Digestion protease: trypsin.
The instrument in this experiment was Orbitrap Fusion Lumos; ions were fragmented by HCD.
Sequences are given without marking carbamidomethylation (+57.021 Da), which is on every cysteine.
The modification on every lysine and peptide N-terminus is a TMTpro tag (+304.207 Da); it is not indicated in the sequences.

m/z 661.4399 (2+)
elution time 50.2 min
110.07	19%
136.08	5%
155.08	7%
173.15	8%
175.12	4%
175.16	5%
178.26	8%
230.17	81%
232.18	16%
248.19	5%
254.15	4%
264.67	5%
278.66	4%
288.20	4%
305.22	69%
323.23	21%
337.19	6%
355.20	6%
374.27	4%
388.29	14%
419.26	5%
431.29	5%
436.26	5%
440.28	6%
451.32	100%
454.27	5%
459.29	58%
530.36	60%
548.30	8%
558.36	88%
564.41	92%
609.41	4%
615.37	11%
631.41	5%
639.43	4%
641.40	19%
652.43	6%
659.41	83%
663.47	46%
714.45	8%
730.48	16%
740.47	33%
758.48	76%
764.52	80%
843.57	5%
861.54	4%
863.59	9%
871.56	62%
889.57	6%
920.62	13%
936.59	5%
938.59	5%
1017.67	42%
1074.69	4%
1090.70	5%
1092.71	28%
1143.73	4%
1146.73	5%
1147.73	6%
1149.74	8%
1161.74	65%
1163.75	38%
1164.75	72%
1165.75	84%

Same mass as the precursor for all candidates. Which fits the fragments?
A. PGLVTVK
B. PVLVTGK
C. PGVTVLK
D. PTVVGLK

Answer: C, PGVTVLK. Matched b and y fragment ions: 5 for A, 3 for B, 11 for C and 5 for D.

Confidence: 0.99
Fragment ions: tag ion = 305.22, a1 = 374.27, a2 = 431.29, y1 = 451.32, b2 = 459.29, a3 = 530.36, b3 = 558.36, y2 = 564.41, a4 = 631.41, b4-H2O = 641.40, prec-H2O 2+ = 652.43, b4 = 659.41, y3 = 663.47, a5 = 730.48, b5-H2O = 740.47, b5 = 758.48, y4 = 764.52, a6 = 843.57, y5 = 863.59, b6 = 871.56, y6 = 920.62